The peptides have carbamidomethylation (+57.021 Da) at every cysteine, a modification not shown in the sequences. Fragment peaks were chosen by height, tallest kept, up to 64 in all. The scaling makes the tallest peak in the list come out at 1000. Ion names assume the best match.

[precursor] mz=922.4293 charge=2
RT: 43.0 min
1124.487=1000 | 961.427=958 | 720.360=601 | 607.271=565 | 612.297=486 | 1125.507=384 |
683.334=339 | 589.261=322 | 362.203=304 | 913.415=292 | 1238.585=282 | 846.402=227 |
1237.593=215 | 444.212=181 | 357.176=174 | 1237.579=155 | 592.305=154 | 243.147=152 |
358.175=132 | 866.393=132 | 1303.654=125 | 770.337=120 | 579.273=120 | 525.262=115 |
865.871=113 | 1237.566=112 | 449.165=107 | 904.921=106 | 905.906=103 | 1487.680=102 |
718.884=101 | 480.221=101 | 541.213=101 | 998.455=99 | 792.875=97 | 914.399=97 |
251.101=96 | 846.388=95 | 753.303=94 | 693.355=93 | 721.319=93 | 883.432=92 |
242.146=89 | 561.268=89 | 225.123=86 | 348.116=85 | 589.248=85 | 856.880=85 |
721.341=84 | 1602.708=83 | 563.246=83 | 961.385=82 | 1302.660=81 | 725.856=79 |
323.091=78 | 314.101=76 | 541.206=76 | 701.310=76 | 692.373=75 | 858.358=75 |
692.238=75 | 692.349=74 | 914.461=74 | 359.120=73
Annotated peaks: y3 +SQK (362.203), y4 +Y (525.262), y5 +S (612.297), y6 +A (683.334), y7 +Y (846.402), y8 +D (961.427), y9 +Y (1124.487), y10 +L (1237.579), y12 +SY (1487.680), y13 +D (1602.708), y14(2+) +Q (865.871), b2 +IQ (242.146), b3 +D (357.176), b4 +S (444.212), b5 +Y (607.271), b6 +L (720.360), b7 +Y (883.432), b8 +D (998.455), y14-H2O(2+) (856.880), b2-NH3 (225.123), b5-H2O (589.261), b7-NH3 (866.393), a5 (579.273), precursor-H2O(2+) (913.415), int. SY (251.101)
Peptide: IQDSYLYDYASYSQK
Reliability: 99%
Molecular formula: C84H118N18O29
Theoretical neutral mass: 1842.8312 Da
Error: +7.0 ppm
Taxon: Candidatus Lokiarchaeum
Measured neutral mass: 1842.844 Da

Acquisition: Source organism: Candidatus Lokiarchaeum ossiferum. The study asks which proteins interact with the archaeal actin homologue (Lokiactin) in the Asgard archaeon Candidatus Lokiarchaeum ossiferum, as part of work on actin-dependent protrusion dynamics and crawling motility. Formaldehyde-crosslinked enrichment cultures were lysed, and Lokiactin complexes were immunoprecipitated with an anti-Lokiactin antibody, with IgG beads as the negative control, in replicate pull-downs. Experimental condition: material: formaldehyde-crosslinked cell lysate; treatment: anti-Lokiactin antibody pull-down; extract: immunoprecipitation, on-bead digest. Proteins were subjected to digestion with trypsin. Instrument | timsTOF HT.